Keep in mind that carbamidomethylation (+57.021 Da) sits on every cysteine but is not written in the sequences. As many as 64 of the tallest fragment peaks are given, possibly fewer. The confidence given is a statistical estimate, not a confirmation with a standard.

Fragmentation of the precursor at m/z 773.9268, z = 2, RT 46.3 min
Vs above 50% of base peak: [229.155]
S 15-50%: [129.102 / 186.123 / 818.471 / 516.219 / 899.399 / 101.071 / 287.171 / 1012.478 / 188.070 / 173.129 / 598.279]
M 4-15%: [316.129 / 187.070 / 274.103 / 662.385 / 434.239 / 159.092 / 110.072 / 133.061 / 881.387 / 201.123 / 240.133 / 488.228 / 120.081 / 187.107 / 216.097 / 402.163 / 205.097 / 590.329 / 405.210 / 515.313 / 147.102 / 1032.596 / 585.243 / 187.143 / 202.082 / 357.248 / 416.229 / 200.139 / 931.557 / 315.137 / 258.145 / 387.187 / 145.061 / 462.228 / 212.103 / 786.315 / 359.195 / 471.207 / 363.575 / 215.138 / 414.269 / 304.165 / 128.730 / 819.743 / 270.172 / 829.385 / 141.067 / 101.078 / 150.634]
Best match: LSGEQTIGVFTGKPL (confidence 99%)
Mods: none | Formula: C70H115N17O22 | Theoretical neutral mass: 1545.8403 Da | Bonds covered: 11 of 14 | Observed mass: 1545.839 Da
Assigned peaks: 101.071 -> immonium Q, 120.081 -> immonium F, 173.129 -> a2, 201.123 -> b2, 229.155 -> y2, 240.133 -> b3-H2O, 258.145 -> b3, 274.103 -> internal SGE, 287.171 -> internal TGK, 304.165 -> internal GVF, 357.248 -> y3, 387.187 -> b4, 402.163 -> internal SGEQ, 405.210 -> internal GVFT, 414.269 -> y4, 434.239 -> internal FTGK, 515.313 -> y5, 598.279 -> b6-H2O, 662.385 -> y6, 818.471 -> y8, 931.557 -> y9, 1032.596 -> y10

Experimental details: The proteins were cleaved with trypsin. MS2 spectra: HCD, acquired on Q Exactive HF.